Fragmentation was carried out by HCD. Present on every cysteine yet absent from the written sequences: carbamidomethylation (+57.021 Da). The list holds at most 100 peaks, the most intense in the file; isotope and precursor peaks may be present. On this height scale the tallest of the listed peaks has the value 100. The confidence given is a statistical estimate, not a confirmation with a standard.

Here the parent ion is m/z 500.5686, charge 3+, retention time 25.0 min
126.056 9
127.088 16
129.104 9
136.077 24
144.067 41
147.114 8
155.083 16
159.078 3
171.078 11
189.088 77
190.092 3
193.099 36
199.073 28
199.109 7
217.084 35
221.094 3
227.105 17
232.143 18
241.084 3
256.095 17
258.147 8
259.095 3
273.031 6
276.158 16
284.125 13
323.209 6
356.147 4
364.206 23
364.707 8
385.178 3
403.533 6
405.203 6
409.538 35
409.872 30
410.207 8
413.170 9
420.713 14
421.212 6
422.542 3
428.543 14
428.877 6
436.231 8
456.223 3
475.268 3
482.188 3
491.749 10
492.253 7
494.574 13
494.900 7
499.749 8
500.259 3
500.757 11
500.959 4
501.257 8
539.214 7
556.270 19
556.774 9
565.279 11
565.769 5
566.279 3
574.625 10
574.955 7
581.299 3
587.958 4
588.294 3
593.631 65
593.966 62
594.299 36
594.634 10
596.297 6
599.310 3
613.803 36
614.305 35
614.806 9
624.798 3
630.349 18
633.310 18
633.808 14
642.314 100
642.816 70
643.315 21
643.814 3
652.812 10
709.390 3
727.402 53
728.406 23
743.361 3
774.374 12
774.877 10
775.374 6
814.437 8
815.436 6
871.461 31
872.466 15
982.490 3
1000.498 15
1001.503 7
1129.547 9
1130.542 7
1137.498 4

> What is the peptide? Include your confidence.
DTGPEEGSPPKEEK [confident, 99%]

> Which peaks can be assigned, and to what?
y1+ +K at 147.114, y2+ +E at 276.158, y3+ +E at 405.203, y5+ +PK at 630.349, y6+ +P at 727.402, y6++ at 364.206, y7+ +S at 814.437, y8+ +G at 871.461, y8++ at 436.231, y9+ +E at 1000.498, y10+ +E at 1129.547, y10++ at 565.279, y11++ +P at 613.803, y11+++ at 409.538, y12++ +G at 642.314, y12+++ at 428.543, b2+ +DT at 217.084, y1-H2O+ at 129.104, y2-H2O+ at 258.147, y6-H2O+ at 709.390, y9-H2O+ at 982.490, y9-H2O++ at 491.749, y10-H2O++ at 556.270, y12-H2O++ at 633.310, b2-H2O+ at 199.073, b3-H2O+ at 256.095, b5-H2O+ at 482.188, a2+ at 189.088, precursor-NH3+++ at 494.900, GP-CO internal at 127.088, GP internal at 155.083, TG internal at 159.078, PE-CO internal at 199.109, PE internal at 227.105, EE-H2O internal at 241.084, EE internal at 259.095, GPE internal at 284.125, PPK internal at 323.209, PEE internal at 356.147, TGPE internal at 385.178, GPEE internal at 413.170, PPKEE internal at 581.299, a2+ isotope at 190.092, y6++ isotope at 364.707, y11+++ isotope at 409.872, y11+++ 2nd isotope at 410.207, y12+++ isotope at 428.877, y9-H2O++ isotope at 492.253, y10-H2O++ isotope at 556.774, y11++ isotope at 614.305, y11++ 2nd isotope at 614.806, y12-H2O++ isotope at 633.808, y12++ isotope at 642.816, y12++ 2nd isotope at 643.315, y12++ 3rd isotope at 643.814, y6+ isotope at 728.406, y7+ isotope at 815.436, y8+ isotope at 872.466, y9+ isotope at 1001.503, y10+ isotope at 1130.542